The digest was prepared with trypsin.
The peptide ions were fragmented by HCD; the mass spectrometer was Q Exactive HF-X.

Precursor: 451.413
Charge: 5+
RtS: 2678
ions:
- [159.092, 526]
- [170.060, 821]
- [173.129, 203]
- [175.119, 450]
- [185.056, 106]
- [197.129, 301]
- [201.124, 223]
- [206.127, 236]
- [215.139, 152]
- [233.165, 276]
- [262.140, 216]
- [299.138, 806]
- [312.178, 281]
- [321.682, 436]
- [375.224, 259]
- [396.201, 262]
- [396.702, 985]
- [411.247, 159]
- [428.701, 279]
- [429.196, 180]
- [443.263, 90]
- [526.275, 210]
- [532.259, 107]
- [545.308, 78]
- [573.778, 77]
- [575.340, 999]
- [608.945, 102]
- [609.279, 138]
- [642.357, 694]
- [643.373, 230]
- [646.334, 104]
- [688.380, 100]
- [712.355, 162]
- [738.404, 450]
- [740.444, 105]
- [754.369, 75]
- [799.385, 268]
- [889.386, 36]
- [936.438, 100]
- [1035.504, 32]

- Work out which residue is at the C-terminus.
  Arginine, i.e. R.

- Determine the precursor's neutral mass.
  In daltons, 2252.029, from (m/z − 1.00728) × 5.

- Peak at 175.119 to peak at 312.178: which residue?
  Taking the difference yields 137.059, in agreement with histidine (H), residue mass 137.059.

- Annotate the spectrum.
  159.092 immonium W
175.119 y1
206.127 y3++
312.178 y2
411.247 y3
526.275 y4
532.259 y13+++
573.778 y9-NH3++
608.945 y15+++
609.279 y15+++ isotope
646.334 y10++
712.355 y5
754.369 y12++
799.385 y6
936.438 y7
1035.504 y8

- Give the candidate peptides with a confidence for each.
  WELDDSSEKQVHSWDVHR
Chance of being right: 99%

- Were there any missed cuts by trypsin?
  1, C-terminal to K9.

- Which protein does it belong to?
  Nuclear pore complex protein Nup133 (Nup133, Q8R0G9), residues 296 to 313.

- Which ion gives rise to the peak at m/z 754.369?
  The peak at m/z 754.369 is y12++: the last 12 residues (SEKQVHSWDVHR), charge 2+.